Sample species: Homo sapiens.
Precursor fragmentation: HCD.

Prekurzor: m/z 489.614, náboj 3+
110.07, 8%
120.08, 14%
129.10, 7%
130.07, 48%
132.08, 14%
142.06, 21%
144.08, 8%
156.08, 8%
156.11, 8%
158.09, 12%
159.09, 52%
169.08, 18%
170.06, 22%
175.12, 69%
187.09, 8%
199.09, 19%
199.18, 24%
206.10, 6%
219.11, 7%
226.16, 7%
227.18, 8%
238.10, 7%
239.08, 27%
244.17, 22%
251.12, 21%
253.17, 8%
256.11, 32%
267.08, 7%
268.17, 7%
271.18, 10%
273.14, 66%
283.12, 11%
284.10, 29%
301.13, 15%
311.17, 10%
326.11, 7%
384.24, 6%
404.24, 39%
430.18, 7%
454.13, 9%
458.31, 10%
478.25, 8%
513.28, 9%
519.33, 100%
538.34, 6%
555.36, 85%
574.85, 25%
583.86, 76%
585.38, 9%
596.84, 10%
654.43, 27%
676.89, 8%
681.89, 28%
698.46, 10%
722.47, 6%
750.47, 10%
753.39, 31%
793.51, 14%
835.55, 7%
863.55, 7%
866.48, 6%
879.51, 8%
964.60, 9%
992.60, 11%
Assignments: y1 +R 175.12, y4 +GIL 458.31, y5 +P 555.36, y6 +V 654.43, y10 2+ 519.33, y11 2+ +E 583.86, y12 2+ +W 676.89, b2 +NW 301.13, b3 +E 430.18, y1-NH3 158.09, y2-NH3 271.18, y5-NH3 538.34, y7-NH3 793.51, y11-H2O 2+ 574.85, b2-H2O 283.12, b2-NH3 284.10, a2 273.14, int(IL-CO) 199.18, int(IL) 227.18, int(PGI) 268.17, int(GGIR) 384.24, W immonium 159.09
Rank 1: NWEGGIRVPGILR
Posterior probability: 0.99
PTMs: none
Formula: C66H107N21O17
Bonds covered: 7 of 12
Protein match: Steryl-sulfatase (STS, P08842)
Species: Homo sapiens
Neutral mass: 1465.820 Da
Residues the ladder does not order: G4-R7, G10-L12